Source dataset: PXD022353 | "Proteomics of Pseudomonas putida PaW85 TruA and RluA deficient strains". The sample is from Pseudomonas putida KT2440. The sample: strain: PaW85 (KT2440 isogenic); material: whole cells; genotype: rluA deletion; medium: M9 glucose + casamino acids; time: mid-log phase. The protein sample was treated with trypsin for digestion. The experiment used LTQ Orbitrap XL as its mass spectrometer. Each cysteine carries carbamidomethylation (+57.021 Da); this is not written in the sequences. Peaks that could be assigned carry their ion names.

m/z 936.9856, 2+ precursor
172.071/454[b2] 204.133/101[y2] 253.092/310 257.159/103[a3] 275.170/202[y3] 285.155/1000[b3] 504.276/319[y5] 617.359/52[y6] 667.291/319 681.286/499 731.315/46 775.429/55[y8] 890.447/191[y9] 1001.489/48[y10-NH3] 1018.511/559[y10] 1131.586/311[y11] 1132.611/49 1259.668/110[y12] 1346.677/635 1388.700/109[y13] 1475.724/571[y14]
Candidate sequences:
#1 GNLLSEQIQDSALTQAGK (0.99)
Error: -1.2 ppm; Share of listed intensity explained: 69%; Backbone bonds with an ion: 13 of 17; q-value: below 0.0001; Protein match: Flagellar M-ring protein (fliF, Q88ET4); Location: 233-250; Observed mass: 1871.957 Da; Order taken from the database: G1-N2, S11-A12, T14-Q15, G17-K18